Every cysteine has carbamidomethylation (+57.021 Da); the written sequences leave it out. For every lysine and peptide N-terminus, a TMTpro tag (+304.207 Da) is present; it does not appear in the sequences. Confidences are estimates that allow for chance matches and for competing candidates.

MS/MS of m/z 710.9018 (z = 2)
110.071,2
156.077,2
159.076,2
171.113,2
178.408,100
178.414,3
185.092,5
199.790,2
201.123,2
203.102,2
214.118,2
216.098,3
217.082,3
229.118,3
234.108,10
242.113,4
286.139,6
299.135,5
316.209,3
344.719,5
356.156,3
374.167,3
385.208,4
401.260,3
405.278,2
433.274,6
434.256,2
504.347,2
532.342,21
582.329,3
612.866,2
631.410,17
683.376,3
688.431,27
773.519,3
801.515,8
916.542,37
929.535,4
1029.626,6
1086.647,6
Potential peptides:
* GAVVGIDLGTTN (0.99)
Molecular formula: C55[13C]7H106N14[15N]2O21; Bond coverage: 9 of 11; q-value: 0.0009; Source protein: Stress-70 protein, mitochondrial (HSPA9, P38646); Location: 53-64; Taxon: Homo sapiens; Termini: one end was not made by the enzyme
Explained peaks: [(916.542, "b7"), (688.431, "b5"), (532.342, "b3"), (631.410, "b4"), (234.108, "y2"), (801.515, "b6"), (433.274, "b2"), (1086.647, "b9"), (286.139, "internal-GID"), (1029.626, "b8"), (185.092, "internal-TT-H2O"), (385.208, "internal-VGID"), (229.118, "internal-ID"), (216.098, "y2-H2O"), (217.082, "y2-NH3"), (773.519, "a6"), (374.167, "y4-H2O"), (504.347, "a3"), (203.102, "internal-TT"), (201.123, "internal-ID-CO"), (159.076, "internal-GT"), (405.278, "a2"), (171.113, "internal-AV")]

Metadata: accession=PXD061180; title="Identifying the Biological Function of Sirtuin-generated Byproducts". This one is from Homo sapiens. Sample details: strain: HCT116; material: cell lysate; extract: soluble fraction after 48-58 °C heat gradient; multiplexed treatments: water control, O-acetyl-ADP-ribose, ADP-ribose, nicotinamide, NAD, AMP (1 mM each). The proteins underwent trypsin digestion. The mass spectrometer used was Orbitrap Fusion Lumos, with HCD as the fragmentation method.